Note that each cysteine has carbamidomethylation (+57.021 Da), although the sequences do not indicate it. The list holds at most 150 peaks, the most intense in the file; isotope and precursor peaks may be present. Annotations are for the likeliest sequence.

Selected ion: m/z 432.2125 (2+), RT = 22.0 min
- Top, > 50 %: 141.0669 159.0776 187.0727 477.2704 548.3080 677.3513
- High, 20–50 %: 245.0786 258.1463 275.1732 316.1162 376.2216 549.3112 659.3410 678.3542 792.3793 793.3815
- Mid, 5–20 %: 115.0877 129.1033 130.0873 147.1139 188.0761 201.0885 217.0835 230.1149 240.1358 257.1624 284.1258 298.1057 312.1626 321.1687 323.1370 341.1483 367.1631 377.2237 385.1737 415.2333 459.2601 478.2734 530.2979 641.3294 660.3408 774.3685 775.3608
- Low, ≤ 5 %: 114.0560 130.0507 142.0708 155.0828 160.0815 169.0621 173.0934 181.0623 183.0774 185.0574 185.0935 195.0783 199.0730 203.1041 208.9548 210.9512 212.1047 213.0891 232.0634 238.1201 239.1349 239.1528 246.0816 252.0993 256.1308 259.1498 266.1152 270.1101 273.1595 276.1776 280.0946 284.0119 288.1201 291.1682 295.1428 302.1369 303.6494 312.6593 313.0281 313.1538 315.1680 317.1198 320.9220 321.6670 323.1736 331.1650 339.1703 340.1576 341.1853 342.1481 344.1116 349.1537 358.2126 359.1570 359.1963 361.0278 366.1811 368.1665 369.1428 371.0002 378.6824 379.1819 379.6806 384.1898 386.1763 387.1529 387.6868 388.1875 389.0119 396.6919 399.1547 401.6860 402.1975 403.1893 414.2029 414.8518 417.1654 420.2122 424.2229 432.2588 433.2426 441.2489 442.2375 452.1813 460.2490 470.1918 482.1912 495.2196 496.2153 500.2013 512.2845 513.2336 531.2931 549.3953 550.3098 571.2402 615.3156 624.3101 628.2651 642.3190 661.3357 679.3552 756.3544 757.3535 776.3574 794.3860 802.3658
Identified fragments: 129.1033 is y1-18, 130.0873 is y1-17, 147.1139 is y1, 155.0828 is internal-AT-18, 159.0776 is a2, 160.0815 is a2 isotope, 169.0621 is b2-18, 173.0934 is internal-AT, 183.0774 is internal-EA-18, 185.0935 is internal-TT-18, 187.0727 is b2, 188.0761 is b2 isotope, 201.0885 is internal-EA, 203.1041 is internal-TT, 212.1047 is internal-TQ-18, 217.0835 is internal-DE-28, 230.1149 is internal-TQ, 245.0786 is internal-DE, 246.0816 is internal-DE isotope, 257.1624 is y2-18, 258.1463 is y2-17, 259.1498 is y2-17 isotope, 275.1732 is y2, 276.1776 is y2 isotope, 284.1258 is internal-EAT-18, 288.1201 is a3, 298.1057 is b3-18, 302.1369 is internal-EAT, 313.1538 is internal-TTQ-18, 316.1162 is b3, 317.1198 is b3 isotope, 331.1650 is internal-TTQ, 358.2126 is y3-18, 359.1570 is a4, 359.1963 is y3-17, 369.1428 is b4-18, 376.2216 is y3, 377.2237 is y3 isotope, 387.1529 is b4, 387.6868 is y7-18^2, 388.1875 is y7-18^2 isotope, 396.6919 is y7^2, 417.1654 is internal-DEAT, 459.2601 is y4-18, 470.1918 is b5-18, 477.2704 is y4, 478.2734 is y4 isotope, 530.2979 is y5-18, 548.3080 is y5, 549.3112 is y5 isotope, 550.3098 is y5 2nd isotope, 571.2402 is b6-18, 659.3410 is y6-18, 660.3408 is y6-18 isotope, 677.3513 is y6, 678.3542 is y6 isotope, 679.3552 is y6 2nd isotope, 774.3685 is y7-18, 792.3793 is y7, 793.3815 is y7 isotope, 794.3860 is y7 2nd isotope
Match: ADEATTQK (near certain)
Molecular formula: C34H58N10O16
Calculated mass: 862.4032 Da
Bonds covered: 7 of 7
Protein: Defensin alpha 5 (DEFA5, Q01523)
Location: 26-33
Taxon: Homo sapiens
Precursor neutral mass: 862.410 Da
Order taken from the database: none

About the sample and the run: Sample organism: Homo sapiens. Protein cleavage by trypsin. Fragmentation by HCD.